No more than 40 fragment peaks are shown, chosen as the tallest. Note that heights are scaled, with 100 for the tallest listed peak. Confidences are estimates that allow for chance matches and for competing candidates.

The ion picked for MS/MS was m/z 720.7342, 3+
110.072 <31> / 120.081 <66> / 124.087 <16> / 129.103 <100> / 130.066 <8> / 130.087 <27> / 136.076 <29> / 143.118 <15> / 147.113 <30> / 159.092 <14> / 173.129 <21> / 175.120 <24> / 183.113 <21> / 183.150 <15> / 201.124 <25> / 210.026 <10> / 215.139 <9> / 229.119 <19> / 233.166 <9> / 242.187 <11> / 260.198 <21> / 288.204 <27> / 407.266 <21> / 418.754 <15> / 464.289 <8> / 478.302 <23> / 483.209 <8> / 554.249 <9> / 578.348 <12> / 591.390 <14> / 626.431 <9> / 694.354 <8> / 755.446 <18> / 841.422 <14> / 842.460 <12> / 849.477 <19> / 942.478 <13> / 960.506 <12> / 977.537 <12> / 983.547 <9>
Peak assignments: {"147.113": "y1", "260.198": "y2", "407.266": "y3", "478.302": "y4", "591.390": "y5", "849.477": "y7", "977.537": "y8", "229.119": "b2", "755.446": "b6", "983.547": "b8", "129.103": "y1-H2O", "130.087": "y1-NH3", "242.187": "y2-H2O", "960.506": "y8-NH3", "418.754": "b7-H2O++", "942.478": "b16-NH3++", "201.124": "a2", "120.081": "imm F"}
Rank 1: LDLERKVESLQEEIAFLK
Certainty: near certain
Mods: none | Elemental formula: C97H162N24O31 | Calculated mass: 2159.1838 Da | Error: -1.4 ppm | Explained intensity: 58% | Measured neutral mass: 2159.181 Da | Stretches of unproven order: L1-D2, L3-K6, V7-E8, S9-L10

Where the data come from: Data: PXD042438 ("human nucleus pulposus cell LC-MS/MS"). In terms of species, the sample is from Homo sapiens. Conditions of this sample: material: nucleus pulposus cells; extract: co-immunoprecipitate, SDS-PAGE in-gel digest. Protease: trypsin. How were the spectra acquired? On Q Exactive, using HCD.